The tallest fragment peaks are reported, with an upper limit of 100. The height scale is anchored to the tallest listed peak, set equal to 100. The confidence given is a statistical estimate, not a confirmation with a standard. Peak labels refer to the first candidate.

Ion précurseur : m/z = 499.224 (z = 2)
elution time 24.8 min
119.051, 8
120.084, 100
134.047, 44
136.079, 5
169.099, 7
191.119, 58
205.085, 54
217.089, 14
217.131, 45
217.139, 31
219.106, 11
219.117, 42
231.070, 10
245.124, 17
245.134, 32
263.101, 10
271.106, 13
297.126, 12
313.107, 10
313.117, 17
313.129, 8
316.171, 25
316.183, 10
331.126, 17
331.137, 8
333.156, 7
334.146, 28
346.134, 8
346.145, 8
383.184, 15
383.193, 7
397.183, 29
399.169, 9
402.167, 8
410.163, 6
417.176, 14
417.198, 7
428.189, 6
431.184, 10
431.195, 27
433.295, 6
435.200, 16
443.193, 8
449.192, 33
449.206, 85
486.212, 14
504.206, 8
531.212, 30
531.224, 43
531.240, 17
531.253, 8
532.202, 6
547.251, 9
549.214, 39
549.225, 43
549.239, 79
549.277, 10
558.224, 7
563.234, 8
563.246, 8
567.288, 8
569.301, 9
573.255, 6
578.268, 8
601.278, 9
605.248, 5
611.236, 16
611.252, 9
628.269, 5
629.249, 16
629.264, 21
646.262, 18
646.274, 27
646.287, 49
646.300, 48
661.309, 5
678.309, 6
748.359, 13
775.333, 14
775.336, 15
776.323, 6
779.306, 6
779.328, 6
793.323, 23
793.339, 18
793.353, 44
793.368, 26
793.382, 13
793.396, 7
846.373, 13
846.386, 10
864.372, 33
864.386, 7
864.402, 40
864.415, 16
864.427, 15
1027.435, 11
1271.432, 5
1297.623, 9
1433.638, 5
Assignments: 120.084 F immonium, 134.047 y1, 191.119 a2, 205.085 y2, 219.117 b2, 313.117 int DTN-H2O, 331.126 int DTN, 334.146 b3, 417.176 b4-H2O, 431.195 y4-H2O, 449.206 y4, 531.224 b5-H2O, 532.202 b5-NH3, 549.225 b5, 563.246 y5, 628.269 b6-H2O, 629.264 b6-NH3, 646.287 b6, 775.336 b7-H2O, 776.323 b7-NH3, 779.328 y7, 793.353 b7, 846.373 b8-H2O, 864.386 b8
Possible peptides:
- AFDTNPFAD (0.90)
Elemental formula: C45H60N10O16
Monoisotopic mass: 996.4189 Da
Explained intensity: 40%
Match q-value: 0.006
Source protein: Secretory carrier-associated membrane protein 2 (SCAMP2, O15127)
Protein positions: 3-11
Precursor neutral mass: 996.433 Da
Order not shown by the fragments: A1-F2

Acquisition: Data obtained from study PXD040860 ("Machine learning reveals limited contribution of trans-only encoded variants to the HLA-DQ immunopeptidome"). Biological source: Homo sapiens. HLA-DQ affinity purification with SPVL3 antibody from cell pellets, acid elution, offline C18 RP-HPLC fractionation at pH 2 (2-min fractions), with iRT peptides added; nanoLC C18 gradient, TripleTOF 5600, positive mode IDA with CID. Take into account that no protease digestion was applied to these peptides. What were the spectra measured on? TripleTOF 5600.